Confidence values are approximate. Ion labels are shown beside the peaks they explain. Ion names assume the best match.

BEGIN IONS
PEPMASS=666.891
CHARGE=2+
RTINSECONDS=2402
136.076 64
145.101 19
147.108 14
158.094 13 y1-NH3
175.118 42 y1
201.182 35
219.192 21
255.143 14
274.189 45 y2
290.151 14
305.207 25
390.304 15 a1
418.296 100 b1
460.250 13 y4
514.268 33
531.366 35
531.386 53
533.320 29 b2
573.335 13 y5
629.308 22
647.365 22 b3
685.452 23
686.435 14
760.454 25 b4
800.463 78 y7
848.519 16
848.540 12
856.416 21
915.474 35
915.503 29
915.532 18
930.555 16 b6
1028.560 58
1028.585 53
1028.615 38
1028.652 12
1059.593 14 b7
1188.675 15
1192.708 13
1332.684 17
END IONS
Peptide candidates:
  [iTRAQ8plex]-LDNLLGEVR (confidence 0.99)
Formula: C51[13C]7H101N16[15N]O18 | Calculated mass: 1331.7716 Da | Bond coverage: 8 of 8 | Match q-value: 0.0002 | Species: Felis catus | Measured neutral mass: 1331.767 Da

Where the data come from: The sample material stems from Felis catus. Sample conditions: time: 7 days post-infection. Digestion protease: trypsin. Instrument | TripleTOF 5600.